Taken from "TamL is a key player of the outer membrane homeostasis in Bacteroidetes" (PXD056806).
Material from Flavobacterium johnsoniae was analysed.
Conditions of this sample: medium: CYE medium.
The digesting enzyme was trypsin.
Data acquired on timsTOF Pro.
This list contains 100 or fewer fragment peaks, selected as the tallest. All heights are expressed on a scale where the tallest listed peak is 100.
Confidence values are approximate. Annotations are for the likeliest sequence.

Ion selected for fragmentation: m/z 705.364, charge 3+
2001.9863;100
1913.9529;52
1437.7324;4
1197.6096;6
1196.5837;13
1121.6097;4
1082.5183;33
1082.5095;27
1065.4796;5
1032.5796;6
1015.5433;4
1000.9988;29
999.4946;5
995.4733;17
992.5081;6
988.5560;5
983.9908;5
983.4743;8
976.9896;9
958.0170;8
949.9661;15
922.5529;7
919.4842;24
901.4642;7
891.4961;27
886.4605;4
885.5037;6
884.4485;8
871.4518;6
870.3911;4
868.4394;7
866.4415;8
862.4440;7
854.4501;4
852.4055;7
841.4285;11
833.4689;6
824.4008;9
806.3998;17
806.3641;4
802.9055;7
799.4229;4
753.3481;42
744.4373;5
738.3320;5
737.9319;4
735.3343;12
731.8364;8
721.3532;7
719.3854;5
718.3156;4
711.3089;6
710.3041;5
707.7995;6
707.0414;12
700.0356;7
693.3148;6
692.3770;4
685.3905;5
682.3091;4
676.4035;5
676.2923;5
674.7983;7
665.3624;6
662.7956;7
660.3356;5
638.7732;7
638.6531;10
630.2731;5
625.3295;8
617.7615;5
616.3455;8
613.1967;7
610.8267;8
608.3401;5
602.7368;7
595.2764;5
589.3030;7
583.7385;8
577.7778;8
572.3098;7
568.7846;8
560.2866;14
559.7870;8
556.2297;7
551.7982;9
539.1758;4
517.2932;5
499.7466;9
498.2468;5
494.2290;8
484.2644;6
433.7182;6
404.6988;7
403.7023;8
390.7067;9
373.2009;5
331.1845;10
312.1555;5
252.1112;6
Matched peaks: y3 (373.2009), y6 (753.3481), y7 (866.4415), y7^2+ (433.7182), y8 (995.4733), y8^2+ (498.2468), y9 (1082.5095), y16 (1913.9529), y16^3+ (638.6531), y17^2+ (1000.9988), b7 (806.3998), b7^2+ (403.7023), b8 (919.4842), b9 (1032.5796), b14^2+ (802.9055), b15^2+ (871.4518), y6-H2O (735.3343), y9-NH3 (1065.4796), y10-H2O^2+ (589.3030), b6-H2O (660.3356), b8-H2O (901.4642), b9-NH3 (1015.5433), b10-NH3^2+ (551.7982), b15-H2O^2+ (862.4440)
Peptide candidates: {"ISFSKDQILSELENHPEK": "99%"}
PTMs: none
Elemental formula: C93H148N24O32
Calculated mass: 2113.0691 Da
Matched intensity: 33%
Bond coverage: 10 of 17
Protein: Putative cysteine ligase BshC (bshC, A5F9Z4)
Protein's organism: Flavobacterium johnsoniae